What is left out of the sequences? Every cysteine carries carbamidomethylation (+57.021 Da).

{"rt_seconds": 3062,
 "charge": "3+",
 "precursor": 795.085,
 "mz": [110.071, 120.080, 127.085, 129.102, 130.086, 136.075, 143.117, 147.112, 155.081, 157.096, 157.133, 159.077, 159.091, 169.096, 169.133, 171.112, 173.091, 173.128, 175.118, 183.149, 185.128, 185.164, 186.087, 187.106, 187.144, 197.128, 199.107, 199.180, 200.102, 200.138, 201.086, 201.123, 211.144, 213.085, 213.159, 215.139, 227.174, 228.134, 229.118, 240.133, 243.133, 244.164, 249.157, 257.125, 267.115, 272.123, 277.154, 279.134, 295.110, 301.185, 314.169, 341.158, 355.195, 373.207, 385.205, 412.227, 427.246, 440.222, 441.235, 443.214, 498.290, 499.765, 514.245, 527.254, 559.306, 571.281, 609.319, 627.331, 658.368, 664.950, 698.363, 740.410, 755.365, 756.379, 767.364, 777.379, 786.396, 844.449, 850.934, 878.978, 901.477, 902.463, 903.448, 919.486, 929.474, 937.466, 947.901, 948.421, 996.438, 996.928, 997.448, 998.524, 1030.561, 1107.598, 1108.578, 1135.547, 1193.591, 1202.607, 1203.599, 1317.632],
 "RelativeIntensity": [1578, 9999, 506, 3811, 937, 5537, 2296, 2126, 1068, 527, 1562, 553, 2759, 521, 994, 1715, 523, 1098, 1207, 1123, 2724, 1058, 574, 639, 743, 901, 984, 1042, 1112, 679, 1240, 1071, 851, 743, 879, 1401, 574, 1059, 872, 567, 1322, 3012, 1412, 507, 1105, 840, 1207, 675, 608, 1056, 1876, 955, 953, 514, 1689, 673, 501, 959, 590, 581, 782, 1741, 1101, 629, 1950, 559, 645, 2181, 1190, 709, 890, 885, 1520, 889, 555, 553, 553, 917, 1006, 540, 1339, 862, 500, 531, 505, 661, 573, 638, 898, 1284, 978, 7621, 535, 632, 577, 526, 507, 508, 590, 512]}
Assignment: IAEALELAQQNGFPGWVSVEPK, 99%
Calculated mass: 2382.2220 Da
Intensity explained: 45%
Bond coverage: 15 of 21
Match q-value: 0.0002
Annotated peaks: 120.08 F immonium, 129.10 y1-H2O, 130.09 y1-NH3, 147.11 y1, 157.13 a2, 159.09 W immonium, 185.13 b2, 187.11 y3(2+), 244.16 y2, 272.12 internal AEA, 314.17 b3, 341.16 internal PGW, 355.20 y3-H2O, 373.21 y3, 385.21 b4, 443.21 internal EALE, 498.29 b5, 499.77 y9(2+), 527.25 internal PGWVS, 559.31 y5, 609.32 b6-H2O, 627.33 b6, 658.37 y6, 740.41 b7, 844.45 y7, 901.48 y8, 998.52 y9, 1202.61 y11

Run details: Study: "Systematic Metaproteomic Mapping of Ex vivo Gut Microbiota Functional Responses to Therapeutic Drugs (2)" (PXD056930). Sample details: organism: human gut metagenome; material: feces (ex vivo cultured gut microbiota). The enzyme used for digestion was trypsin. Acquisition: HCD on Orbitrap Exploris 480.